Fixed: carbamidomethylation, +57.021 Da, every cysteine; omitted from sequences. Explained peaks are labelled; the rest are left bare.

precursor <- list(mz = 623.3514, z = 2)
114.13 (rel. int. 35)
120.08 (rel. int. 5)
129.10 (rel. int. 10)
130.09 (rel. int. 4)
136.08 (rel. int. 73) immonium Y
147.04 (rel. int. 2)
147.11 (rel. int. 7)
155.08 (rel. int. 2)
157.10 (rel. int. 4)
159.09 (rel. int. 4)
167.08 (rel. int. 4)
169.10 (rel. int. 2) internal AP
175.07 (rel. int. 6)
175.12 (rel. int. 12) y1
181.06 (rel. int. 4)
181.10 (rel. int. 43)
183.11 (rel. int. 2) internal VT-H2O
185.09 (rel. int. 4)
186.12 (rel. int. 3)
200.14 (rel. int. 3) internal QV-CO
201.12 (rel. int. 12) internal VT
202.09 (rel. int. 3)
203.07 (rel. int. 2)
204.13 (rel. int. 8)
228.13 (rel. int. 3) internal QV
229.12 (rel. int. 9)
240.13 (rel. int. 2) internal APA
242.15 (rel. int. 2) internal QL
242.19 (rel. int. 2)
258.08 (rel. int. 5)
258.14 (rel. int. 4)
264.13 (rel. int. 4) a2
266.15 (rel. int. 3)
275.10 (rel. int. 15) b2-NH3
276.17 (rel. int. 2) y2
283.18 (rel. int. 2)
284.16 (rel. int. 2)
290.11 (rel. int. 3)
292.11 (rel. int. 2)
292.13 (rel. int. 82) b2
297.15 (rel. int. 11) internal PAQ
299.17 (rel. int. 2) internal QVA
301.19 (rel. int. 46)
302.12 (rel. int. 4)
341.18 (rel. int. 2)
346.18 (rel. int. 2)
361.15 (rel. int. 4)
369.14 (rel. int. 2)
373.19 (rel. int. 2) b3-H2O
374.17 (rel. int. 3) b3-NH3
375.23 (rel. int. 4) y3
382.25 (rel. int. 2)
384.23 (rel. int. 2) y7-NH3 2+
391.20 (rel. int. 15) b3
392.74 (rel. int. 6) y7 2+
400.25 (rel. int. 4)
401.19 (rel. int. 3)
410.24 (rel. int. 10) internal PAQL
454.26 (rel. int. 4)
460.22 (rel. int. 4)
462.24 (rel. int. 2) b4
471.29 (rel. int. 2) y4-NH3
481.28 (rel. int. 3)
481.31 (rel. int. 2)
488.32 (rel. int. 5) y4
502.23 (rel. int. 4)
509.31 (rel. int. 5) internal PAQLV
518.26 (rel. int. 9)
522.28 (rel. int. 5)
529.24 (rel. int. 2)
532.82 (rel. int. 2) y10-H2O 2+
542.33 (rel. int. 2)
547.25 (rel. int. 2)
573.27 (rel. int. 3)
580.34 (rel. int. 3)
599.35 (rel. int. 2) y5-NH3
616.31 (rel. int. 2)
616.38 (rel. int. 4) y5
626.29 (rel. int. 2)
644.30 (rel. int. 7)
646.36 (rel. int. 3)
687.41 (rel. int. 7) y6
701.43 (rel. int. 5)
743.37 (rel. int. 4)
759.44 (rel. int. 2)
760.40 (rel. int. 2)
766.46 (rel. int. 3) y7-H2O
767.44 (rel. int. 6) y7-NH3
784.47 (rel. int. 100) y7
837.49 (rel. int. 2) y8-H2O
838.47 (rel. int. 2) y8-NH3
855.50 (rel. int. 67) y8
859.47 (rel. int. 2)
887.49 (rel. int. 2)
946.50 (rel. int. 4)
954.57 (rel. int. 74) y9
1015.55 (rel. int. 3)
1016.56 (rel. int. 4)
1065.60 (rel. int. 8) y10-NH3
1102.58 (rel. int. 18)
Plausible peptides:
* YQVAPAQLVTR (0.99)
Modifications: none | Chemical formula: C56H92N16O16 | Share of listed intensity explained: 61% | Backbone bonds with an ion: 9 of 10 | Taxon: Homo sapiens | Observed mass: 1244.688 Da | Residues the ladder does not order: Y1-Q2

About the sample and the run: The sample was sourced from Homo sapiens. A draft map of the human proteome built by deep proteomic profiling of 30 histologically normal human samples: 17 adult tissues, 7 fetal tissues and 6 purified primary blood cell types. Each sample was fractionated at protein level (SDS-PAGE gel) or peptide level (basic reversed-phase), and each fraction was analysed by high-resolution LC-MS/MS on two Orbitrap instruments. Recorded for this sample: clinical group: histologically normal; time: adult; material: CD8+ T cells; extract: basic reversed-phase peptide fractionation; method: basic reversed-phase fractionation, LTQ Orbitrap Elite; fraction: 11. Digested with trypsin. The fragments were produced by HCD.